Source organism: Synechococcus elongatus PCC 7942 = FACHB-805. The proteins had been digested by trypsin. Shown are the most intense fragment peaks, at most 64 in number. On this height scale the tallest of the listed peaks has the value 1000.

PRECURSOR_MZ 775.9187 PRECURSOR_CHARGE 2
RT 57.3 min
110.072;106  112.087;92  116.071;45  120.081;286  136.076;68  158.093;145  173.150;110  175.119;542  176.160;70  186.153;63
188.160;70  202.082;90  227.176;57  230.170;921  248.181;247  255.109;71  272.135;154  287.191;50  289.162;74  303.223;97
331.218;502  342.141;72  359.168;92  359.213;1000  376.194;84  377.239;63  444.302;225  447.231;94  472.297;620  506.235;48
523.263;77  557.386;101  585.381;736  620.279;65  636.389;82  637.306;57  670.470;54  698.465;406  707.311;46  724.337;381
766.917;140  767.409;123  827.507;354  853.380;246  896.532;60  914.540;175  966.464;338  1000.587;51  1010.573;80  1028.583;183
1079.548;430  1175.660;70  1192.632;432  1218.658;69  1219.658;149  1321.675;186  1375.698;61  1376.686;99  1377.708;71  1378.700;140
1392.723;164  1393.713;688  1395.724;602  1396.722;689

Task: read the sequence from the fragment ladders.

For the precursor at m/z 775.9187 in charge state 2+, the neutral mass is 1549.823 Da.

y series (read from the C-terminus; start 19.018, water plus a proton):
y1 175.119: +156.101 = R
y2 289.162: +114.043 = N
y3 376.194: +87.032 = S
y4 523.263: +147.069 = F
y5 637.306: +114.043 = N
y6 724.337: +87.031 = S
y7 853.380: +129.043 = E
y8 966.464: +113.084 = L/I
y9 1079.548: +113.084 = L/I
y10 1192.632: +113.084 = L/I
Taking the last y ion from MH+ leaves 358.20 = E with the terminal +229.16

b fragments, read from the N-terminus, starting with one proton (1.007):
b1 359.213: +358.206 = E with the terminal +229.16
b2 472.297: +113.084 = L/I
b3 585.381: +113.084 = L/I
b4 698.465: +113.084 = L/I
b5 827.507: +129.042 = E
b6 914.540: +87.033 = S
b7 1028.583: +114.043 = N
b8 1175.660: +147.077 = F
Going from the last b ion to the whole peptide (MH+ minus water): 357.16 = an unread stretch

The matching peptide is (+229.16)-EILIESNFSNR; 1549.830 Da is its calculated mass. The steps do not tell L from I, so the letters chosen there are not shown by the ladders.

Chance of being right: 0.99
Ions assigned: 112.087 (imm. R-NH3); 120.081 (imm. F); 158.093 (y1-NH3); 175.119 (y1); 202.082 (internal-SN); 227.176 (internal-IL); 230.170 (intact tag); 272.135 (y2-NH3); 289.162 (y2); 331.218 (a1); 359.168 (y3-NH3); 359.213 (b1); 376.194 (y3); 444.302 (a2); 472.297 (b2); 506.235 (y4-NH3); 523.263 (y4); 557.386 (a3); 585.381 (b3); 620.279 (y5-NH3); 637.306 (y5); 670.470 (a4); 698.465 (b4); 707.311 (y6-NH3); 724.337 (y6); 766.917 (p-H2O(2+)); 767.409 (p-NH3(2+)); 827.507 (b5); 853.380 (y7); 896.532 (b6-H2O); 914.540 (b6); 966.464 (y8); 1000.587 (a7); 1010.573 (b7-H2O); 1028.583 (b7); 1079.548 (y9); 1175.660 (b8); 1192.632 (y10)